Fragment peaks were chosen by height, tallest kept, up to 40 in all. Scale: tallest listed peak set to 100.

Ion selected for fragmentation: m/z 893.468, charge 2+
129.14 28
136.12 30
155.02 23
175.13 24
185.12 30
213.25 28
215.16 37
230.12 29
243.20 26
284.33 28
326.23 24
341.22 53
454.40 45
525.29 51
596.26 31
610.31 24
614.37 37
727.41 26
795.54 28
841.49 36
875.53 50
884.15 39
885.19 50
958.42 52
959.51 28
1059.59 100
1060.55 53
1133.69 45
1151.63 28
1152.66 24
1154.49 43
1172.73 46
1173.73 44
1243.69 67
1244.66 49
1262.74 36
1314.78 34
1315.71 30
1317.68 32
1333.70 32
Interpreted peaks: 129.14: y1-18; 136.12: imm Y; 215.16: a2; 243.20: b2; 326.23: b3-18; 525.29: b5-18; 596.26: b6-18; 614.37: b6; 727.41: b7; 795.54: y7; 958.42: y8; 959.51: y8 iso1; 1059.59: y9; 1060.55: y9 iso1; 1172.73: y10; 1243.69: y11; 1244.66: y11 iso1; 1314.78: y12; 1315.71: y12 iso1
Proposed sequence: ELTQAAITYVDVYTAK - 0.90
Modified residues: none
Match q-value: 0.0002
Neutral mass: 1784.921 Da

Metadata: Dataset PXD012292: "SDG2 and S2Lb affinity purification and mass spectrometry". In terms of species, the sample is from Arabidopsis thaliana. Experimental condition: material: seedlings; time: 10 days old. Digestion enzyme: trypsin. Instrument | Orbitrap Fusion. Fragments were measured at unit resolution, so match them within 0.5 m/z.